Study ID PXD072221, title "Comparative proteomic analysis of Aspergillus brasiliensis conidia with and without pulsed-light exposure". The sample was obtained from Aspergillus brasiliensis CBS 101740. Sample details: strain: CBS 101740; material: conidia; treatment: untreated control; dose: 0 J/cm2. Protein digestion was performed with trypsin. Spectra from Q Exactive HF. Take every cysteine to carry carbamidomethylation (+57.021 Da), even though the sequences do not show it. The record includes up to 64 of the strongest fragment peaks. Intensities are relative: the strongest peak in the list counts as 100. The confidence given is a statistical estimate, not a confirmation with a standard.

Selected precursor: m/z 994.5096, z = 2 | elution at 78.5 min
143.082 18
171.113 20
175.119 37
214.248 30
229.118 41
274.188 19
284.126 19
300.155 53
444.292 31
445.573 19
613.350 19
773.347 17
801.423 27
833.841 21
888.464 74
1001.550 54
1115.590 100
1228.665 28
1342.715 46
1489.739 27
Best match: DLAAQM(+15.99)NLNLSNGWGIVR (prob. 0.99)
PTMs: oxidation on M6 | Theoretical neutral mass: 1986.9945 Da | Mass error: +5.1 ppm | Intensity explained: 85% | Species: Aspergillus brasiliensis
Fragment ions:
m/z 143.082: internal-AA
m/z 171.113: internal-GI
m/z 175.119: y1
m/z 229.118: b2
m/z 274.188: y2
m/z 300.155: b3
m/z 444.292: y4
m/z 613.350: y5-NH3
m/z 801.423: y7
m/z 888.464: y8
m/z 1001.550: y9
m/z 1115.590: y10
m/z 1228.665: y11
m/z 1342.715: y12
m/z 1489.739: y13